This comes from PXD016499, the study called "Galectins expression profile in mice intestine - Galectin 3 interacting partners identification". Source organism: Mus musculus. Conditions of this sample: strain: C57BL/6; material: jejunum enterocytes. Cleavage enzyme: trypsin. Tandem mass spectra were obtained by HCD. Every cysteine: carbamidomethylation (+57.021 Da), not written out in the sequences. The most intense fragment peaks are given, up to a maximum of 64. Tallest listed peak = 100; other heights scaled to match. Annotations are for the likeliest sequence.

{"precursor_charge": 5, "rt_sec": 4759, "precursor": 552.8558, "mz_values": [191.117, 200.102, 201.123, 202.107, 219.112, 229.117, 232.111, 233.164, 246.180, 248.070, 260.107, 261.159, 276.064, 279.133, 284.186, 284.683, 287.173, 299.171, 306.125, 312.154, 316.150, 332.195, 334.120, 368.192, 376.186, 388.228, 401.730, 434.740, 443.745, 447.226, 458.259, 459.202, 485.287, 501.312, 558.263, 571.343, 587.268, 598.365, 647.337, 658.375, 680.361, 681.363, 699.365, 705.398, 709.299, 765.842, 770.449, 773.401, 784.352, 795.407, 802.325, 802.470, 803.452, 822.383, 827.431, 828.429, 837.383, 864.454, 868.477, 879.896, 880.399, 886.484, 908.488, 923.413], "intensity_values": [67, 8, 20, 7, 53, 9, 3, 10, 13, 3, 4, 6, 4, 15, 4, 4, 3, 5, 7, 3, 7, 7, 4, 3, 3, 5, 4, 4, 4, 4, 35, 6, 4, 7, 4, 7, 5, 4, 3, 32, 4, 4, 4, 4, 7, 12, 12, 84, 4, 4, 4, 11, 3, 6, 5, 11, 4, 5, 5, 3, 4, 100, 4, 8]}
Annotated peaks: 200.102 b2+; 279.133 y2+; 299.171 b3+; 459.202 b4+; 558.263 b5+; 587.268 y9++; 709.299 y11++; 765.842 y12++; 802.325 b7+; 822.383 y13++; 837.383 y6+; 879.896 y14++; 880.399 y14++ iso1; 923.413 y15++
Peptide: AQVCVEDISDILEDHAQHHFHPY
Estimated confidence: 0.90
Chemical formula: C121H174N34O39S; Share of listed intensity explained: 13%; Cleavages seen: 13 of 22; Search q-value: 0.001; Protein match: Rho guanine nucleotide exchange factor 16 (Arhgef16, Q3U5C8); Location: 356-378; Protein's organism: Mus musculus; Specificity: one end was not made by the enzyme